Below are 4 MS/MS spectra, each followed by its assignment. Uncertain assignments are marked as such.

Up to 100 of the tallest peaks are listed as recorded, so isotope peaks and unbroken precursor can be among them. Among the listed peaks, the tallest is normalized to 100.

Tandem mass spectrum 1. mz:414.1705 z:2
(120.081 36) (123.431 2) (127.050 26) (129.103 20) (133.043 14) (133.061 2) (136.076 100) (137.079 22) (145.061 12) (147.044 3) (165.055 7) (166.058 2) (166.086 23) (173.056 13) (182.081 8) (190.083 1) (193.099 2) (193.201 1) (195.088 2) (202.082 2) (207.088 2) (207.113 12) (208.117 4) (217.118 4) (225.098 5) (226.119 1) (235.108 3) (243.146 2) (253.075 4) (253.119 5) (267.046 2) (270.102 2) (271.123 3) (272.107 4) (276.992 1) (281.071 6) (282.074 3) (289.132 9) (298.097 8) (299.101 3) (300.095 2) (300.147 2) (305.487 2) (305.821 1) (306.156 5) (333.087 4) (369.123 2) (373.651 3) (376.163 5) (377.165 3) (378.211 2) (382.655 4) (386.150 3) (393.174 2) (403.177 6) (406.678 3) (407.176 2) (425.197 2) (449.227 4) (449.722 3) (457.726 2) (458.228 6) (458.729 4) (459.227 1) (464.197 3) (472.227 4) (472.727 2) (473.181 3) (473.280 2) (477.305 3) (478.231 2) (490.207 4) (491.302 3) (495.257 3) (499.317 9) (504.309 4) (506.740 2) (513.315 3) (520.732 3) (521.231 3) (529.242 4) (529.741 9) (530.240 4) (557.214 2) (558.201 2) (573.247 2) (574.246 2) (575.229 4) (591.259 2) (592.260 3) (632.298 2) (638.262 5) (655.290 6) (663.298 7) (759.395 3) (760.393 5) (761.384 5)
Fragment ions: 166.09: y1 +F, 253.12: y2 +S, 495.26: y4 +KN, 655.29: y5 +C(cam), 173.06: b2 +GD, 333.09: b3 +C(cam), 575.23: b5 +KN, 235.11: y2-H2O, 478.23: y4-NH3, 638.26: y5-NH3, 557.21: b5-H2O, 558.20: b5-NH3, 145.06: a2, 403.18: int. C(cam)KN, 490.21: int. C(cam)KNS, 120.08: imm(F), 133.04: imm(C(cam))
Rank 1: GDC(cam)KNSF [fairly high]
PTMs: carbamidomethylation on C3

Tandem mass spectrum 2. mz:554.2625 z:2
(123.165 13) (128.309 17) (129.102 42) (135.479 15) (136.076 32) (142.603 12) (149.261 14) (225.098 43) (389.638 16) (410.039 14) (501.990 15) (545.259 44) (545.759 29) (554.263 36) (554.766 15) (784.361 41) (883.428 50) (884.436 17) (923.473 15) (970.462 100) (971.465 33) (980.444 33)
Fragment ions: 784.36: y8, 883.43: y9 +V, 970.46: y10 +S, 225.10: b2 +HS, 545.26: prec-H2O^2, 554.26: prec^2, 136.08: imm(Y), 545.76: prec-H2O^2 iso1, 554.77: prec^2 iso1, 884.44: y9 iso1, 971.47: y10 iso1
Rank 1: HSVSGRSSAYG [fairly high]
PTMs: none

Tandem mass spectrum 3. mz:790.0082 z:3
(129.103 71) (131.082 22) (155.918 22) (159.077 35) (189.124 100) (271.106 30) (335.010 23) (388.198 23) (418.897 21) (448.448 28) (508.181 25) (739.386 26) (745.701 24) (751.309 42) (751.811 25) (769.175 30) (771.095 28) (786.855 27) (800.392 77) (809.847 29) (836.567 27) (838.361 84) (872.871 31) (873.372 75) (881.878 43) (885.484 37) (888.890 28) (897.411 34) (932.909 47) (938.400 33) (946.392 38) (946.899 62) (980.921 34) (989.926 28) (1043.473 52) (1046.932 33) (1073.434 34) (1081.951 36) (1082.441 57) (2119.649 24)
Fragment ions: 189.12: y2 +AV, 809.85: b16^2, 838.36: b17^2 +G, 881.88: b18^2 +S, 946.39: b19^2 +E, 989.93: b20^2 +S, 1046.93: b22^2 +GG, 800.39: b8-H3PO4, 751.31: b15-H2O^2, 872.87: b18-H2O^2, 873.37: b18-NH3^2, 897.41: b19-H3PO4^2, 980.92: b20-H2O^2, 1081.95: b23-NH3^2, 131.08: int. SA-CO, 159.08: int. SA, 751.81: b15-H2O^2 iso1, 946.90: b19^2 iso1
Rank 1: DGSTLRTS(ph)PADHGGSVGSESGGSAV [low]; DGS(ph)TLRTSPADHGGSVGSESGGSAV [very low]; DGST(ph)LRTSPADHGGSVGSESGGSAV [very low]; DGSTLRT(ph)SPADHGGSVGSESGGSAV [very low]
The doubt is over which residue is modified.

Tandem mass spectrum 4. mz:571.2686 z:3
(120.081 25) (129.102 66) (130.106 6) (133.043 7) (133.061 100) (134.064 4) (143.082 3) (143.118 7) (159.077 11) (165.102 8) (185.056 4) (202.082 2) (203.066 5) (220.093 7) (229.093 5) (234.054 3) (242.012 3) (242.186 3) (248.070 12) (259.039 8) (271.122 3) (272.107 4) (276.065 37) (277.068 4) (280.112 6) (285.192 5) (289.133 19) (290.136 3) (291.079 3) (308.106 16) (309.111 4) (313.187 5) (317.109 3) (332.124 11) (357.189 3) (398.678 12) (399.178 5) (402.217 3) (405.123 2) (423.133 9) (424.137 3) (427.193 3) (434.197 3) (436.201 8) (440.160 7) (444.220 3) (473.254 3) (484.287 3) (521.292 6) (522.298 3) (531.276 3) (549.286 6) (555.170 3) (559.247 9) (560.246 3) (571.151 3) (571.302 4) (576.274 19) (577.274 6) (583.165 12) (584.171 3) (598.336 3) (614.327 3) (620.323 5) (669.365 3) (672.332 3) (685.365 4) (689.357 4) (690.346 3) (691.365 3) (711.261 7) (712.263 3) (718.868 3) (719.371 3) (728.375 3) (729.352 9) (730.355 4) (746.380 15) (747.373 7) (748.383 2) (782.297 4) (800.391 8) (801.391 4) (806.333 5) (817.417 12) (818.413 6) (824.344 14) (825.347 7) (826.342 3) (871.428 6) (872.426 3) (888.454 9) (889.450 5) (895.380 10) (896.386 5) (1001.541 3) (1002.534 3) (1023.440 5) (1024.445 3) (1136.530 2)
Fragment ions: 133.06: y1 +N, 220.09: y2 +S, 576.27: y5 +KNN, 689.36: y6 +I, 746.38: y7 +G, 817.42: y8 +A, 888.45: y9 +A, 1001.54: y10 +I, 718.87: y13^2 +FC(cam)K, 276.07: b2 +DC(cam), 423.13: b3 +F, 583.17: b4 +C(cam), 711.26: b5 +K, 824.34: b6 +I, 895.38: b7 +A, 1023.44: b9 +AG, 1136.53: b10 +I, 202.08: y2-H2O, 203.07: y2-NH3, 317.11: y3-NH3, 559.25: y5-NH3, 672.33: y6-NH3, 728.38: y7-H2O, 729.35: y7-NH3, 800.39: y8-NH3, 871.43: y9-NH3, 405.12: b3-H2O, 806.33: b6-H2O, 248.07: a2, 555.17: a4, 143.08: int. AA, 229.09: int. NN, 242.19: int. KI, 280.11: int. C(cam)F-CO, 289.13: int. C(cam)K, 308.11: int. C(cam)F, 313.19: int. IAAG, 357.19: int. KNN, 402.22: int. C(cam)KI, 436.20: int. FC(cam)K, 444.22: int. KNNS, 473.25: int. C(cam)KIA, 549.29: int. FC(cam)KI, 120.08: imm(F), 133.04: imm(C(cam)), 134.06: y1 iso1, 277.07: b2 iso1, 290.14: int. C(cam)K iso1, 309.11: int. C(cam)F iso1, 424.14: b3 iso1, 560.25: y5-NH3 iso1, 577.27: y5 iso1, 584.17: b4 iso1, 712.26: b5 iso1, 719.37: y13^2 iso1, 730.36: y7-NH3 iso1, 801.39: y8-NH3 iso1, 818.41: y8 iso1, 825.35: b6 iso1, 872.43: y9-NH3 iso1, 889.45: y9 iso1, 896.39: b7 iso1, 1024.45: b9 iso1
Rank 1: DC(cam)FC(cam)KIAAGIKNNSN [high]
PTMs: carbamidomethylation on C2 and carbamidomethylation on C4

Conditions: Cleaved with Asp-N. Fragmentation: HCD; instrument: Orbitrap Exploris 480.